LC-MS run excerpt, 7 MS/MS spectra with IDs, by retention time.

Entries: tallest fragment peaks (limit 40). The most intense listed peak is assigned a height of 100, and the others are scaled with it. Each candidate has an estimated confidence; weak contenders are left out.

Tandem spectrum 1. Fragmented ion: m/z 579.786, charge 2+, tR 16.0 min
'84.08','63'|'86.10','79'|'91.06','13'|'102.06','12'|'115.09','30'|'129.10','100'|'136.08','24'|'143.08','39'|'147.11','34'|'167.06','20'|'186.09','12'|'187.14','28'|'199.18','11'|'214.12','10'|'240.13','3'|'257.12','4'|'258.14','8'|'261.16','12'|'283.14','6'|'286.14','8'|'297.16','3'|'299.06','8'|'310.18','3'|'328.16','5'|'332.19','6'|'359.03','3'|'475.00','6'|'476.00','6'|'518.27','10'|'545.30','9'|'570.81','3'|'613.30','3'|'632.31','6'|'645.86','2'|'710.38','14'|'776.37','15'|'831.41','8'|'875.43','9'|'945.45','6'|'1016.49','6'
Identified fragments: y1 +K 147.11; y2 +N 261.16; y3 +A 332.19; y4 +W 518.27; y5 +N 632.31; y7 +AQ 831.41; y8 +N 945.45; y9 +A 1016.49; b2 +AA 143.08; b3 +A 214.12; b4 +N 328.16; y1-H2O 129.10; a2 115.09; int. AAN 257.12; immonium K-NH3 84.08
Assignment: AAANAQNWANK
Reliability: confident
Not ruled out: none
Calculated mass: 1157.5578 Da
Share of listed intensity explained: 52%
Backbone bonds with an ion: 8 of 10
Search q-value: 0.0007
Precursor neutral mass: 1157.557 Da

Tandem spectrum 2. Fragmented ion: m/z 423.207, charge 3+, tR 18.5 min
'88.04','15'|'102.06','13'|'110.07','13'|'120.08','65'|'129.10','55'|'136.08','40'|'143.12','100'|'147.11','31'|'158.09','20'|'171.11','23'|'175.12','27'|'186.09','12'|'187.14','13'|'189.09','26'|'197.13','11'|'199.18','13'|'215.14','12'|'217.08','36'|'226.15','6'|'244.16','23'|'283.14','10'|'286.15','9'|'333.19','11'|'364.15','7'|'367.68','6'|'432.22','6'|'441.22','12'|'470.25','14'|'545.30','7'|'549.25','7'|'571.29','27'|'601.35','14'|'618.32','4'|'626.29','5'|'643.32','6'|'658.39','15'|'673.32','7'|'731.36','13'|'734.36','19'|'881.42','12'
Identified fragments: y1 +R 175.12; y3 +SA 333.19; y4 +H 470.25; y5 +T 571.29; y5++ 286.15; y6 +Y 734.36; y6++ 367.68; y7 +F 881.42; y7++ 441.22; y9++ +SE 549.25; b2 +AV 171.11; y1-NH3 158.09; a2 143.12; int. SE-CO 189.09; int. SE 217.08; int. SEF 364.15; immonium E 102.06; immonium H 110.07; immonium F 120.08; immonium Y 136.08
Assignment: AVSEFYTHSAR
Reliability: confident
Not ruled out: none
Calculated mass: 1266.5993 Da
Share of listed intensity explained: 64%
Backbone bonds with an ion: 7 of 10
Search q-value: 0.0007
Precursor neutral mass: 1266.599 Da

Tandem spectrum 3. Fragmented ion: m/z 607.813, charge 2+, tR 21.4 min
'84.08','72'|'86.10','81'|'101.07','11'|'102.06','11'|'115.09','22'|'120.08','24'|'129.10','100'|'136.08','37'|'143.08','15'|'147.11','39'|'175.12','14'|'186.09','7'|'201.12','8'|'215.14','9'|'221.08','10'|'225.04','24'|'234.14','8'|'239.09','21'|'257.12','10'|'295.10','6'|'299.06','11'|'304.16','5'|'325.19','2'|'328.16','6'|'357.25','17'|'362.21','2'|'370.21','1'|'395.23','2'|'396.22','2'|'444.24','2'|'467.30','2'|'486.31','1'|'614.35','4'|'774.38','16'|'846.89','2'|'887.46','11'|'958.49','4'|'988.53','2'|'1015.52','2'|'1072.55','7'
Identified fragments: y1 +K 147.11; y3 +PL 357.25; y5 +EQ 614.35; y6 +C[Carbamidomethyl] 774.38; y7 +I 887.46; y7++ 444.24; y9 +GA 1015.52; y10 +G 1072.55; b2 +AA 143.08; b4 +GG 257.12; b5 +A 328.16; y1-H2O 129.10; y4-H2O 467.30; a2 115.09; int. AGG 186.09; immonium K-NH3 84.08; immonium L/I 86.10; immonium Q 101.07; immonium E 102.06
Assignment: AAGGAIC[Carbamidomethyl]EQPLK
Reliability: confident
Not ruled out: none
Calculated mass: 1213.6125 Da
Share of listed intensity explained: 69%
Backbone bonds with an ion: 8 of 11
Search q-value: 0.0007
Precursor neutral mass: 1213.611 Da

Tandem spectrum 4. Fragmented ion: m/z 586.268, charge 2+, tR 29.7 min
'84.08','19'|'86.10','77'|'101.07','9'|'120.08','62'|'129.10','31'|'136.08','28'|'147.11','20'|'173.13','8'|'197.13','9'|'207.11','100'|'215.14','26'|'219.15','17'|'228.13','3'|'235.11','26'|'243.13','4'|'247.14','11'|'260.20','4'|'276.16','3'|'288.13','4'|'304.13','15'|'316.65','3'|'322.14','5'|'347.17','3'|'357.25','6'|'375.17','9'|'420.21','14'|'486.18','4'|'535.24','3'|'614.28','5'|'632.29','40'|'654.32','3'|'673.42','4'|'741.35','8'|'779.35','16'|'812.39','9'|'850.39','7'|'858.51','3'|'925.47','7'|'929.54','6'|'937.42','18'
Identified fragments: y1 +K 147.11; y2 +E 276.16; y4 +GS 420.21; y5 +D 535.24; y6 +P 632.29; y6++ 316.65; y7 +F 779.35; y8 +A 850.39; y9 +S 937.42; b2 +SF 235.11; b3 +S 322.14; y1-H2O 129.10; y6-H2O 614.28; b3-H2O 304.13; b4-H2O 375.17; a2 207.11; int. PDGSE 486.18; immonium K-NH3 84.08; immonium F 120.08
Assignment: SFSAFPDGSEK
Reliability: confident
Not ruled out: none
Calculated mass: 1170.5193 Da
Share of listed intensity explained: 62%
Backbone bonds with an ion: 8 of 10
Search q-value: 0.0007
Precursor neutral mass: 1170.521 Da

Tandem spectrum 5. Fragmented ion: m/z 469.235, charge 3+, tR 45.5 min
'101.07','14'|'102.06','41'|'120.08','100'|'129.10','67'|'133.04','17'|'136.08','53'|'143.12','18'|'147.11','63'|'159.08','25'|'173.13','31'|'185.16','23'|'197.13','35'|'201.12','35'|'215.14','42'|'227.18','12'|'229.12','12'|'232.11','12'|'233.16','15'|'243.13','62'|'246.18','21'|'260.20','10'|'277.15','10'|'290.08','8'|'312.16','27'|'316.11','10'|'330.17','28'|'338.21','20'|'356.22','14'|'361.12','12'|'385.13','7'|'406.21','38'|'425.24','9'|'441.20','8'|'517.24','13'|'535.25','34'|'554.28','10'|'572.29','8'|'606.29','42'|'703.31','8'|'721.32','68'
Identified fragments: y1 +K 147.11; y2 +V 246.18; y3 +C[Carbamidomethyl] 406.21; y4 +E 535.25; y5 +A 606.29; y6 +D 721.32; b2 +EL 243.13; b3 +L 356.22; b5 +ES 572.29; y1-H2O 129.10; y4-H2O 517.24; y6-H2O 703.31; b3-H2O 338.21; b5-H2O 554.28; a1 102.06; a2 215.14; int. SL-CO 173.13; int. SL 201.12; int. LL 227.18; int. LD 229.12; int. EC[Carbamidomethyl] 290.08; int. LES-H2O 312.16; int. DAE 316.11; int. LES 330.17; int. AEC[Carbamidomethyl] 361.12; immonium C(cam) 133.04
Assignment: ELLESLDAEC[Carbamidomethyl]VK
Reliability: confident
Not ruled out: none
Calculated mass: 1404.6806 Da
Share of listed intensity explained: 69%
Backbone bonds with an ion: 9 of 11
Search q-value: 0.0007
Precursor neutral mass: 1404.683 Da

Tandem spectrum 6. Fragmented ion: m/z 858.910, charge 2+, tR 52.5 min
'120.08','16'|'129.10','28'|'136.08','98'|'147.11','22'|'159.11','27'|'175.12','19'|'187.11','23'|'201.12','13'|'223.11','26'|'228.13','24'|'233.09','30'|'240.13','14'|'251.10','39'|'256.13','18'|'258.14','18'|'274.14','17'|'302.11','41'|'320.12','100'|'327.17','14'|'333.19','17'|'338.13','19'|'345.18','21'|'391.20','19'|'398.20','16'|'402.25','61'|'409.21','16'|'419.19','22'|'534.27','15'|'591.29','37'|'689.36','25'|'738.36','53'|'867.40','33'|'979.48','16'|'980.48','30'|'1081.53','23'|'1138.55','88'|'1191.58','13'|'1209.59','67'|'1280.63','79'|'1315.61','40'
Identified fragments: y1 +K 147.11; y2 +W 333.19; y4 +NS 534.27; y5 +G 591.29; y6 +F 738.36; y7 +E 867.40; y8 +L 980.48; y9 +T 1081.53; y10 +G 1138.55; y11 +A 1209.59; y12 +A 1280.63; b2 +YS 251.10; b3 +S 338.13; y1-H2O 129.10; y11-H2O 1191.58; b2-H2O 233.09; b3-H2O 320.12; b4-H2O 419.19; a2 223.11; int. SV-CO 159.11; int. SV 187.11; int. SVA-H2O 240.13; int. SSV-H2O 256.13; int. SVA 258.14; int. SSV 274.14; int. SSVA 345.18; immonium F 120.08; immonium Y 136.08
Assignment: YSSVAAGTLEFGNSWK
Reliability: probable
Not ruled out: none
Calculated mass: 1715.8155 Da
Share of listed intensity explained: 77%
Backbone bonds with an ion: 13 of 15
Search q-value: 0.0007
Precursor neutral mass: 1715.805 Da

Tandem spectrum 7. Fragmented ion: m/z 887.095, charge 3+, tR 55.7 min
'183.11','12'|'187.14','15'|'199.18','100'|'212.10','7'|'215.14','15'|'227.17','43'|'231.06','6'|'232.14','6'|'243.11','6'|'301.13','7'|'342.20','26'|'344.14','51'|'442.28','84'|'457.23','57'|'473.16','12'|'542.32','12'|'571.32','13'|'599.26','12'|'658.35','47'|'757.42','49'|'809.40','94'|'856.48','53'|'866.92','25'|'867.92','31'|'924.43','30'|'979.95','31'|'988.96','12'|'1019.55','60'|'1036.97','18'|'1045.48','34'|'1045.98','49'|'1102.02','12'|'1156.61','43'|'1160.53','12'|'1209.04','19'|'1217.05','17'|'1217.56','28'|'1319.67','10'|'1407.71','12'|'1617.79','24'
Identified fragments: y2 +GR 232.14; y4 +PL 442.28; y5 +E 571.32; y6 +S 658.35; y7 +V 757.42; y8 +V 856.48; y9 +Y 1019.55; y10 +H 1156.61; y11 +Y 1319.67; y14 +PNS 1617.79; y14++ 809.40; y15++ +D 866.92; y16++ +D 924.43; y18++ +NQ 1045.48; y19++ +L 1102.02; y21++ +DD 1217.05; b2 +LL 227.17; b3 +D 342.20; b4 +D 457.23; y17-NH3++ 979.95; y18-NH3++ 1036.97; a2 199.18; int. PN 212.10; int. DD 231.06; int. NQ 243.11; int. YH 301.13; int. LDD 344.14; int. NQDD 473.16; int. PNSYH 599.26; y18++ isotope 1045.98; y21++ isotope 1217.56
Assignment: LLDDLNQDDPNSYHYVVSEPLGR
Reliability: confident
Not ruled out: none
Calculated mass: 2658.2562 Da
Share of listed intensity explained: 88%
Backbone bonds with an ion: 16 of 22
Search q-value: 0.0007
Precursor neutral mass: 2658.263 Da

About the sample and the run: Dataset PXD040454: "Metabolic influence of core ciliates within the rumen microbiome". The sample material stems from Capra hircus. Rumen fluid bead-beaten in SDS/DTT lysis buffer, short SDS-PAGE clean-up, in-gel trypsin digestion, C18 ZipTip; nano-LC-MS/MS on Q Exactive HF, label-free quantification (FragPipe/MSFragger, IonQuant). Recorded for this sample: material: rumen fluid. The proteins had been digested by trypsin. Tandem mass spectra were obtained on Q Exactive HF.